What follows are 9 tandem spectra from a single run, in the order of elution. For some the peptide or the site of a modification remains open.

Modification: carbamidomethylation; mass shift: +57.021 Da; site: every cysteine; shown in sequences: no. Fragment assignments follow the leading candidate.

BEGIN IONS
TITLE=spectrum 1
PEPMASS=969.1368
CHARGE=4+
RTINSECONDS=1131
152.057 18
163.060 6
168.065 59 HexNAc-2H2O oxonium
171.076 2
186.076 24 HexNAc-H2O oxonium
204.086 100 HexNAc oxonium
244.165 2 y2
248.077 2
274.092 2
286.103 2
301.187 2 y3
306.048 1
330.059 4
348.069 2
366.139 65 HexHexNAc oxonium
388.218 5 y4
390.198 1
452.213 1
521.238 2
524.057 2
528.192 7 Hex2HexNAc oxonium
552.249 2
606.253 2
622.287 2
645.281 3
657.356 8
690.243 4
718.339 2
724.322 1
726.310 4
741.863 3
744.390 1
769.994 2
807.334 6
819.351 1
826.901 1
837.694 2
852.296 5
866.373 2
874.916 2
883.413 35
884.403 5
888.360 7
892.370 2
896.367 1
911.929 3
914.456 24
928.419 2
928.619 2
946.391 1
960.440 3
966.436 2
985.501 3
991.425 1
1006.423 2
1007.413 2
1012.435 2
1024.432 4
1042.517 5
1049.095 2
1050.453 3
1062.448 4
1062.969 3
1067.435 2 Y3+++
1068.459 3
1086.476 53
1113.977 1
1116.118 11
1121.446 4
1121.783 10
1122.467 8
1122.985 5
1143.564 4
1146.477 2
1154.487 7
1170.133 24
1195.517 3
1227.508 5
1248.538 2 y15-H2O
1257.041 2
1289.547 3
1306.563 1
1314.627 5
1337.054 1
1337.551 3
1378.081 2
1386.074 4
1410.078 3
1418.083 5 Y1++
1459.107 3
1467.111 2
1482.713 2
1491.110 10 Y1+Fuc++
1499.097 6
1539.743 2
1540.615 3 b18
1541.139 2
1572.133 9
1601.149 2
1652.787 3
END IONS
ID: MSSLGGGSQDAGGSSSSSTNGSGGSGSSGPK carrying about 1241 Da of N-glycan of unsettled composition, 0.90

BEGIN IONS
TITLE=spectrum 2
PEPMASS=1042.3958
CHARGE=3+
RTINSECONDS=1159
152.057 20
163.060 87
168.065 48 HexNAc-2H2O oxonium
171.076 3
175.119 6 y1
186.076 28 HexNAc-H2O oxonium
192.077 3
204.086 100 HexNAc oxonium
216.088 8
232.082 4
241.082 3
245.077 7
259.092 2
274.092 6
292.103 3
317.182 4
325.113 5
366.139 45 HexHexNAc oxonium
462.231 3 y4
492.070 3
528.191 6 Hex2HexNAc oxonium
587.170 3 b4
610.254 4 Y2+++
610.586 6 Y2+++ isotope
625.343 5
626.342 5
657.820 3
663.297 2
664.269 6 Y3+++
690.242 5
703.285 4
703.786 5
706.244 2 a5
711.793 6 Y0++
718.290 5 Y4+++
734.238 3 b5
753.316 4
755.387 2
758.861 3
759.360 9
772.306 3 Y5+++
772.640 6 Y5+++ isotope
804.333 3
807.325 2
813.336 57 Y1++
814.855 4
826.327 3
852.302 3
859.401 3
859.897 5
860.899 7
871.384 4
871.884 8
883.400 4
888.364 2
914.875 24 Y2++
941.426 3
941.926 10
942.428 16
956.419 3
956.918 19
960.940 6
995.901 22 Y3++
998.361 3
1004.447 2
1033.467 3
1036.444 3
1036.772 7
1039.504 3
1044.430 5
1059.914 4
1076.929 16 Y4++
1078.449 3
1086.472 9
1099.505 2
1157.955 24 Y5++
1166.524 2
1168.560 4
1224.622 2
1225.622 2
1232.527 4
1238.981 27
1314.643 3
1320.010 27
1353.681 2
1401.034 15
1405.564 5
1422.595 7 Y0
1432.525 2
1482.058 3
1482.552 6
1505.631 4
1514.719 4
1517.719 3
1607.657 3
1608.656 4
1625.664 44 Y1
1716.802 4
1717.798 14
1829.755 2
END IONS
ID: CECHFLNGTER with an N-glycan of about 1703 Da, composition not settled, 0.90

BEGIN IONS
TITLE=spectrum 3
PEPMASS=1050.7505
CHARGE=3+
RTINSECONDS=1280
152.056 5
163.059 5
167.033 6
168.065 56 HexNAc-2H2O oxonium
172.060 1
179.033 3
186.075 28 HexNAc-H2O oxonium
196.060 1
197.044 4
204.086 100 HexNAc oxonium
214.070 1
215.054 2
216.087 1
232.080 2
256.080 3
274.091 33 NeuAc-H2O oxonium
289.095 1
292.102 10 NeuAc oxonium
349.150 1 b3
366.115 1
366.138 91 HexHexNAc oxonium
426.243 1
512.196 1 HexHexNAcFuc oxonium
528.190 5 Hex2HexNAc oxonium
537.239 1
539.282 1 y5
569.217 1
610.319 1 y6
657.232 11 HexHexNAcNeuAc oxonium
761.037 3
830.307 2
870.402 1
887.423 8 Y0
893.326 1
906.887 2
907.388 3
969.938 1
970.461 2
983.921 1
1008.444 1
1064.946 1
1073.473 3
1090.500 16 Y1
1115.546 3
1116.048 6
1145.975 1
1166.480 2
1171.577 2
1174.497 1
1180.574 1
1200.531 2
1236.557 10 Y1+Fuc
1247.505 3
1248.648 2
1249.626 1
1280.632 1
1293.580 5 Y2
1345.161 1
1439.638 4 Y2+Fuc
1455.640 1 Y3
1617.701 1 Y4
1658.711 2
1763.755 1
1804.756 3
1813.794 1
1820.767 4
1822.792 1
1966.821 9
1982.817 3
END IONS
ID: YN(+2262.81)ASSFAK, 0.90

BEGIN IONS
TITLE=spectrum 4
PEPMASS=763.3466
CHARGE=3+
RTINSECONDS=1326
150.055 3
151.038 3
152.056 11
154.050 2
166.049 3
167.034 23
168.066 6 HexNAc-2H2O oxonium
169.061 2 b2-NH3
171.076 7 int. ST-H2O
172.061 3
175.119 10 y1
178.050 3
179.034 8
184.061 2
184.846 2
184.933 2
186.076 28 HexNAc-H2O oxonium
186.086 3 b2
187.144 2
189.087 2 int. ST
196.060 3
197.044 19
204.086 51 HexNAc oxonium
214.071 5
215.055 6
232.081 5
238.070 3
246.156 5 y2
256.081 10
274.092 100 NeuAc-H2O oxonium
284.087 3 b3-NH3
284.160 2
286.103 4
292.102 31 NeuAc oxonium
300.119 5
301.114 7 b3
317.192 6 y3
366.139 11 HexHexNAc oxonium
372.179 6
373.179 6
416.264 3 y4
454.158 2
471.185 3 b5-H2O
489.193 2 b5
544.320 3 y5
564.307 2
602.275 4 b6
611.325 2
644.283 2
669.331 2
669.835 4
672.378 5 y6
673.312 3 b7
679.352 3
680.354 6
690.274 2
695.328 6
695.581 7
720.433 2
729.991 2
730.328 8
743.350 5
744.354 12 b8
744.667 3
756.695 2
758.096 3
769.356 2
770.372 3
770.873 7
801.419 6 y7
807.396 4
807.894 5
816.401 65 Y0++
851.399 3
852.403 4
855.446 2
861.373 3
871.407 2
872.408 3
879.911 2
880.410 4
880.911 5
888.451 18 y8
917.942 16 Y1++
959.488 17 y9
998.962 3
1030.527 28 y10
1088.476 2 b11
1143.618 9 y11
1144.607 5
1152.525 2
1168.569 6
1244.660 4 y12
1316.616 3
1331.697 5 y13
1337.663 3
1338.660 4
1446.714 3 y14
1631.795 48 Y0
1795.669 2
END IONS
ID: GQDSTIAASEQQVAAR, carrying O-linked sugar of composition HexNAc1Hex1NeuAc1 (+656.228 Da) at an undetermined site, 0.90

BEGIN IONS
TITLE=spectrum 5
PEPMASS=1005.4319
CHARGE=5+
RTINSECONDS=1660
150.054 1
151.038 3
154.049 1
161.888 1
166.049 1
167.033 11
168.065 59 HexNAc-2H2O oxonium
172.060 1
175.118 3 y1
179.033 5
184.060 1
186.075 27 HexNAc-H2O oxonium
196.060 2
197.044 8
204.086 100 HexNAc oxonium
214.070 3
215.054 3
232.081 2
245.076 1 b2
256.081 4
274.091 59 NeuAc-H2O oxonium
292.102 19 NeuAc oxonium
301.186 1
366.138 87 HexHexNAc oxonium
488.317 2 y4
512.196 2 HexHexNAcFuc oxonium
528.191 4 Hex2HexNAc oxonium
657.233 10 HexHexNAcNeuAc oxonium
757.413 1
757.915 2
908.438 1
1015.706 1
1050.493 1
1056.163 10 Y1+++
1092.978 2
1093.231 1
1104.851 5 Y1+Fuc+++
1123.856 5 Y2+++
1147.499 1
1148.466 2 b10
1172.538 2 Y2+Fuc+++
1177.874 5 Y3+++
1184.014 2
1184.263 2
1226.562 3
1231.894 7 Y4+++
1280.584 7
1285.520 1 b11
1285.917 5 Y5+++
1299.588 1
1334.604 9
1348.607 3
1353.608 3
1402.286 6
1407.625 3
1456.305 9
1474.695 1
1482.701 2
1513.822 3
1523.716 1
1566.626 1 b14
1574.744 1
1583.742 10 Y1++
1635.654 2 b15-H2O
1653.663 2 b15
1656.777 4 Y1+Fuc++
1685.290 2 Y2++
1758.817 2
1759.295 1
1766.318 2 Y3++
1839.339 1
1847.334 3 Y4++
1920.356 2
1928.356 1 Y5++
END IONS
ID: DEGTYTCALHHSGHSPPISSQN(+2059.73)VTVLR, 0.90

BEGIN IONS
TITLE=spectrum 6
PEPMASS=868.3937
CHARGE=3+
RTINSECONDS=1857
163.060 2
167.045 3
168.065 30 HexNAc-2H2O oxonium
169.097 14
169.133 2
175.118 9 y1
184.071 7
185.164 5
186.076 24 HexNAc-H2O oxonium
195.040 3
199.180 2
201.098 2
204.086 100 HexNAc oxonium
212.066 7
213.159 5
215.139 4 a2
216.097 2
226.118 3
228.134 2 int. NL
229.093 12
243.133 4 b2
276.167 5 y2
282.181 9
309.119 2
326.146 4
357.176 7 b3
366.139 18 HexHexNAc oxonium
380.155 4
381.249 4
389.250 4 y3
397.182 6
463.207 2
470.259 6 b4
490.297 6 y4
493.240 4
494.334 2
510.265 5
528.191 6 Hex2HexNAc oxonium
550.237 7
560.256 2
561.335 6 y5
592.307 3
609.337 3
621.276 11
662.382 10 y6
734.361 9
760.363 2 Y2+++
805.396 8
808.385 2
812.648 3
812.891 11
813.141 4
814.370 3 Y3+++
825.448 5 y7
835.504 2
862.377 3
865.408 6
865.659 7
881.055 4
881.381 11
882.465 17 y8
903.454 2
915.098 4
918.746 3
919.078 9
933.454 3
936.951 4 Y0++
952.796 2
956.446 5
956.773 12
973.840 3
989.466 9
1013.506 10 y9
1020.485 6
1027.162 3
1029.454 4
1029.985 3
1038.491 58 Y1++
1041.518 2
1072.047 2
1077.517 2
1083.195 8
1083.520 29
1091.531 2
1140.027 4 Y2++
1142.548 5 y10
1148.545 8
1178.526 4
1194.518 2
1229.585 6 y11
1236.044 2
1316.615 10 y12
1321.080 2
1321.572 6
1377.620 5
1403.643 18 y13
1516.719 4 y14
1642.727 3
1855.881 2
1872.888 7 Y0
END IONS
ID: LEN(+730.26)LSSSEMGYTATLTR, 0.90

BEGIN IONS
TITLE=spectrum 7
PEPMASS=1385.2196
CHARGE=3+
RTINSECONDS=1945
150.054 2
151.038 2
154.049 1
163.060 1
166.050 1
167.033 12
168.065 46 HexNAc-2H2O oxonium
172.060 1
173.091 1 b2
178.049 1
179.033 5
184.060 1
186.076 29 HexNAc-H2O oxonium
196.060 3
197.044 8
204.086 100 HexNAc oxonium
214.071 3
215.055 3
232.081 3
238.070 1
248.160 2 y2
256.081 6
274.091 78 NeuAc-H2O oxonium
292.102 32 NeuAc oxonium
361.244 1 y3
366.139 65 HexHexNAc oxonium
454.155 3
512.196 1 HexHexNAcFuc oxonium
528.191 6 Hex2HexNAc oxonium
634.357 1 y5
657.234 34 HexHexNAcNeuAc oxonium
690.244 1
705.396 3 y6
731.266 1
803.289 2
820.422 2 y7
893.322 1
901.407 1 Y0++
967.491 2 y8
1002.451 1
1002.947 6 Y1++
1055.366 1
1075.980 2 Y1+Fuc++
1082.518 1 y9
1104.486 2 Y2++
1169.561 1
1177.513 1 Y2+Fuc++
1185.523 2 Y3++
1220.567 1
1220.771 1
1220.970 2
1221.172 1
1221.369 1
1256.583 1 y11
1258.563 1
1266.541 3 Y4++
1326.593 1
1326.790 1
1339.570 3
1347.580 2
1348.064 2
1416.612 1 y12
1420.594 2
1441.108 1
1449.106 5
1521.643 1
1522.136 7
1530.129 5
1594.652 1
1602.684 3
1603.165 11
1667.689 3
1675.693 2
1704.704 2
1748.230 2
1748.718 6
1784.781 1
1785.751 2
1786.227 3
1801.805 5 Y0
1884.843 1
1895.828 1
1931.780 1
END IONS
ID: TAVN(+2350.83)CSSDFDACLITK isolated at M+1, 0.90

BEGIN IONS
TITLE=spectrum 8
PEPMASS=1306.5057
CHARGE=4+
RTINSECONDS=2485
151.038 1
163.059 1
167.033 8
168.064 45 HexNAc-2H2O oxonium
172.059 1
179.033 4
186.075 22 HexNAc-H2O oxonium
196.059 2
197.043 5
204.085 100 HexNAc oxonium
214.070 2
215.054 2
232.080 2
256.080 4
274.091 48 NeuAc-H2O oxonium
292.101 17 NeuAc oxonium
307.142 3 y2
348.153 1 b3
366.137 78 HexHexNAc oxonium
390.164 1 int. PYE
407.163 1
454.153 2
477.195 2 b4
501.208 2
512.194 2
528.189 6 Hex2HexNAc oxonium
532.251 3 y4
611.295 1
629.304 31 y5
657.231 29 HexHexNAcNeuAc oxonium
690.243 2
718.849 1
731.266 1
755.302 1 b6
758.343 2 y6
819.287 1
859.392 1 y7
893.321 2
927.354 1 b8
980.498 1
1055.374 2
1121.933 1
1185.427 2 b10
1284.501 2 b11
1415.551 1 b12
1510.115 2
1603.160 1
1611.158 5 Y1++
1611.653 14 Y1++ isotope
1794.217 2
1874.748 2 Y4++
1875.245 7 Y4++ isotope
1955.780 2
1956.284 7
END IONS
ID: SPYEMFGDEEVMCLNGNWTEPPQCK plus an N-glycan near 2205 Da; its composition is open, 0.90

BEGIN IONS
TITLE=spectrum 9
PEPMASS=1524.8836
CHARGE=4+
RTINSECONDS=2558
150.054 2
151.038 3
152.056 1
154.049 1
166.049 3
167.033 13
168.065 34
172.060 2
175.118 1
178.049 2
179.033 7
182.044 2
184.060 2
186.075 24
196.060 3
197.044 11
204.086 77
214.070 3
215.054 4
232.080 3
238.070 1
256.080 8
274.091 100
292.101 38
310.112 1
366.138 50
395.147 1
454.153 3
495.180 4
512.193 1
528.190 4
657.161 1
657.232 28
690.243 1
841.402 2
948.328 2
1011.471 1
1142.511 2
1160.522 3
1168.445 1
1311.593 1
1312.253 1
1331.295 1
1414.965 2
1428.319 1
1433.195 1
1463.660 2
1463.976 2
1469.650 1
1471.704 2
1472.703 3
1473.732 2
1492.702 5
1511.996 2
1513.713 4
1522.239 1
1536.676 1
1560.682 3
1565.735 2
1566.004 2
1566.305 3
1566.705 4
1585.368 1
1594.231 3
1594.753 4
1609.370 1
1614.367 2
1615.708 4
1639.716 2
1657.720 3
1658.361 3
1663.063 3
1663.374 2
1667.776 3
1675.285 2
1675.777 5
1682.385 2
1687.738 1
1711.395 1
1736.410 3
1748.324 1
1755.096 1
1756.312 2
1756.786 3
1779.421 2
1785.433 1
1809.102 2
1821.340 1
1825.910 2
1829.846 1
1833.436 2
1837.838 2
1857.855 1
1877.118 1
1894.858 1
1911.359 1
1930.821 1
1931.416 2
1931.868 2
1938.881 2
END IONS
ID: no confident match

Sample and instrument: Peptides were produced with trypsin as the protease. Peptide fragmentation: HCD.